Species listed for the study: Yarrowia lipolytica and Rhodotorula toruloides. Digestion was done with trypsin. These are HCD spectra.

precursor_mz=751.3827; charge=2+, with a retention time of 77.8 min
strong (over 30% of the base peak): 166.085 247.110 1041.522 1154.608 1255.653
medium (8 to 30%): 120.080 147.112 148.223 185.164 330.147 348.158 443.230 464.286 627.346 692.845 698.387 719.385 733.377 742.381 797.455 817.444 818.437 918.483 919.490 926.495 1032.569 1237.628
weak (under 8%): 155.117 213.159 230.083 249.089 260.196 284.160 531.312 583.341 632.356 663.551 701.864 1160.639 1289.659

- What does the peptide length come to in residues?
  It contains 13 residues.

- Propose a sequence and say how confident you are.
  1. VM(ox)TLDEVAYGFIK: 0.99

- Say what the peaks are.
  147.112: y1; 260.196: y2; 464.286: y4; 627.346: y5; 698.387: y6; 797.455: y7; 926.495: y8; 1041.522: y9; 1154.608: y10; 1255.653: y11; 247.110: b2; 348.158: b3; 692.845: y12-H2O^2+; 284.160: b3-CH4SO; 330.147: b3-H2O; 443.230: b4-H2O; 719.385: precursor-CH4SO^2+; 742.381: precursor-H2O^2+; 249.089: internal M(ox)T; 120.080: Imm-F

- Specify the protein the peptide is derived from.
  BY PROTMAP: gi|342319196|gb|EGU11146.1| 5-oxoprolinase [Rhodotorula glutinis ATCC 204091] (FGENESH: predicted gene_10.205, A0A0K3CLD3, Rhodotorula toruloides), residues 503 to 515; the same sequence is also encoded elsewhere (other genes: 2).

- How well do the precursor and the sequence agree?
  The computed m/z is 751.3840; the error is therefore -1.7 ppm.

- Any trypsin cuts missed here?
  None present.